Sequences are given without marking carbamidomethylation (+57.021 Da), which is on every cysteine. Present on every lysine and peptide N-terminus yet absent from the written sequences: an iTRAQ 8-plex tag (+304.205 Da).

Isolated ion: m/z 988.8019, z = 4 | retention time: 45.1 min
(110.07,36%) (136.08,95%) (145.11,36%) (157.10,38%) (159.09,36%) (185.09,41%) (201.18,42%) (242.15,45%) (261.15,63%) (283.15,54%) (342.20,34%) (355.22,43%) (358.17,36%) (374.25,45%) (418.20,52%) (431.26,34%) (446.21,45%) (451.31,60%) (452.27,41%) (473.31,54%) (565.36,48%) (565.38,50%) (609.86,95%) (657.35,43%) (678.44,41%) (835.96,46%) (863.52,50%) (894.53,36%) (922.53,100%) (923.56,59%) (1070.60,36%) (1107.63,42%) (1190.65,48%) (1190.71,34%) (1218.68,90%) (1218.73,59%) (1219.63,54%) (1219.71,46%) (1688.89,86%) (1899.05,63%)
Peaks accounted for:
  451.31 y1+
  565.36 y2+
  678.44 y3+
  863.52 y5+
  1219.71 y8+
  922.53 b5+
  1218.68 b8+
  609.86 b8++
  1688.89 b13+
  1899.05 b15+
  1070.60 b17++
  835.96 b13-H2O++
  894.53 a5+
  242.15 int LQ
  342.20 int LLD
  431.26 int FGIL
  136.08 imm(Y)
Proposed peptides:
1) RFQSVPAQPGQTSPLLQYFGILLDQGQLNK	90%
Modifications: only the fixed ones
Chemical formula: C166[13C]14H287N47[15N]2O50
Calculated monoisotopic mass: 3951.1832 Da
Explained intensity: 49%
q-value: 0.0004
Source protein: Clathrin heavy chain (CLTC, A0ABI7Z5T9)
Order not fixed by the main ion series: R1-V5, P6-Q8, P9-S13, P14-L15, L16-Q17, Y18-L22, L23-Q25, G26-Q27

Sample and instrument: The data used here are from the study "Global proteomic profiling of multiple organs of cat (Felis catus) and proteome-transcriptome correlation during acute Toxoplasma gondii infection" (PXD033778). Organism: Felis catus. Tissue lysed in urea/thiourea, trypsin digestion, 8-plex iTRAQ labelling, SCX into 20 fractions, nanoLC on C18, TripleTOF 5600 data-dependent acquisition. The sample: time: 7 days post-infection. Protease used: trypsin. The instrument in this experiment was TripleTOF 5600.